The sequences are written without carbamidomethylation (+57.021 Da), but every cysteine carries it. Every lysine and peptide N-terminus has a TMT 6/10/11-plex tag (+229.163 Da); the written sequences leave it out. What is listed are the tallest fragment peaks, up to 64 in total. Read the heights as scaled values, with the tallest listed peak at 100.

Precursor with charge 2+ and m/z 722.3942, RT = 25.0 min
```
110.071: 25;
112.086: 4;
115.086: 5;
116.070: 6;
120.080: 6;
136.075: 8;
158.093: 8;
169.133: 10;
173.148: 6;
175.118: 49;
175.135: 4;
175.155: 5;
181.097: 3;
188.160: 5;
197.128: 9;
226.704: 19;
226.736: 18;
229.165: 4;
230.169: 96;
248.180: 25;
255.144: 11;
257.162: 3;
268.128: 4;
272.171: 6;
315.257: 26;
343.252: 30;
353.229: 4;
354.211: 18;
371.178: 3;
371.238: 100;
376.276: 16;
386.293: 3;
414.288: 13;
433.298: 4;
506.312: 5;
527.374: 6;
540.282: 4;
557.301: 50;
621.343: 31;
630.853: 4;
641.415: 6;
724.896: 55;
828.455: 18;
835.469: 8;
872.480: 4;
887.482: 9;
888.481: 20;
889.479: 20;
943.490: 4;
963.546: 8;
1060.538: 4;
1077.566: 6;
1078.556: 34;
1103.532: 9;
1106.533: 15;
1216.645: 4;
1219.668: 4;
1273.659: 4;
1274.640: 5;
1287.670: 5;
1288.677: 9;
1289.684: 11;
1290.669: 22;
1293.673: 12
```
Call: IAINMDPTSPR
Reliability: very strong
Modifications: only the fixed ones
Formula: C59[13C]4H107N16[15N]O19S
Calculated mass: 1442.7754 Da
Share of listed intensity explained: 33%
Cleavages seen: 7 of 10
Protein match: Peroxidase 45 (PER45, Q96522)
Species: Arabidopsis thaliana
Measured neutral mass: 1442.774 Da
Order taken from the database: M5-D6, P7-S9
Assignments: imm. R-NH3 = 112.086, y1-NH3 = 158.093, y1 = 175.118, tag ion = 230.169, y2-NH3 = 255.144, y2 = 272.171, a1 = 315.257, b1 = 343.252, a2 = 386.293, b2 = 414.288, b3 = 527.374, y5 = 557.301, b4 = 641.415, b6 = 887.482

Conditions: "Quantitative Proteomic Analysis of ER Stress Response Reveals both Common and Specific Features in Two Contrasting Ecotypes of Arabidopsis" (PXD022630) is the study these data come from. Species of origin: Arabidopsis thaliana. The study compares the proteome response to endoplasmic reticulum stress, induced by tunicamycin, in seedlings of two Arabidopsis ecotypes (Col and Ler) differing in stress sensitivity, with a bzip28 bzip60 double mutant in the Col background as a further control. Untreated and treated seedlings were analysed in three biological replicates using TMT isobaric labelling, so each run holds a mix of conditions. Sample details: material: whole seedlings. The peptides come from proteins digested with trypsin. Recorded with HCD fragmentation (instrument: Q Exactive).